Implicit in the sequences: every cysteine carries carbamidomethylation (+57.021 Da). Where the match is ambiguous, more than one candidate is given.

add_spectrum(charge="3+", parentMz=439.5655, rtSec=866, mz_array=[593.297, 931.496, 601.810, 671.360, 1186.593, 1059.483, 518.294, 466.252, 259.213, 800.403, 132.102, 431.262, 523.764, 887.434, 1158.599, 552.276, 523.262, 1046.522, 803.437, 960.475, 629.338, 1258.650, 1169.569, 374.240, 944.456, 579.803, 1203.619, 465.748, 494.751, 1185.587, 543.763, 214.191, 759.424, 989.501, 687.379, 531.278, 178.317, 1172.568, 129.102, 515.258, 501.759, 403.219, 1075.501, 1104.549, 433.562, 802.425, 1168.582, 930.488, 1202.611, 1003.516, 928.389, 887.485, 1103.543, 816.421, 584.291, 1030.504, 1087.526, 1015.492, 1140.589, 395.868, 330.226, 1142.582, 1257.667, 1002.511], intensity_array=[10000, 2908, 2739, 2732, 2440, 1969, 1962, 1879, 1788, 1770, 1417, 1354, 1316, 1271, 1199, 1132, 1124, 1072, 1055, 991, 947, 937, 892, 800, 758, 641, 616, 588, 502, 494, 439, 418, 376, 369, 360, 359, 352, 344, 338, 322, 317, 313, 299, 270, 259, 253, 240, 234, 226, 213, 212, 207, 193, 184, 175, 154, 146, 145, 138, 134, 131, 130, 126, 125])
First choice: KIDGSEQRDGVL, 90%; alternatively KIDGSERQDGVL, 10%
Elemental formula: C54H93N17O21; Explained intensity: 72%; Bonds covered: 10 of 11; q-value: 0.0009; Observed mass: 1315.675 Da; Residues the ladder does not order: Q7-R8
Labelled peaks (first sequence): 132.102 y1+ +L | 403.219 y4+ +DGV | 687.379 y6+ +QR | 816.421 y7+ +E | 960.475 y9+ +GS | 1075.501 y10+ +D | 671.360 z6+ | 800.403 z7+ +E | 887.434 z8+ +S | 944.456 z9+ +G | 1059.483 z10+ +D | 1172.568 z11+ +I | 543.763 b10++ | 1185.587 b11+ +V | 593.297 b11++ | 259.213 c2+ +KI | 374.240 c3+ +D | 431.262 c4+ +G | 518.294 c5+ +S | 931.496 c8+ +EQR | 466.252 c8++ | 1046.522 c9+ +D | 523.764 c9++ | 1103.543 c10+ +G | 552.276 c10++ | 1202.611 c11+ +V | 601.810 c11++ | 584.291 b11-H2O++ | 930.488 c8-H+ | 214.191 a2+ | 433.562 prec-H2O+++

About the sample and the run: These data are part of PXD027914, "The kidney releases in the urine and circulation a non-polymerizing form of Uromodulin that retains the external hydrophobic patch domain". Origin (species): Homo sapiens. Experimental condition: method: Orbitrap Fusion Lumos, chymotrypsin digest, EThcD. Proteolytic enzyme: chymotrypsin. The spectra were recorded with EThcD fragmentation.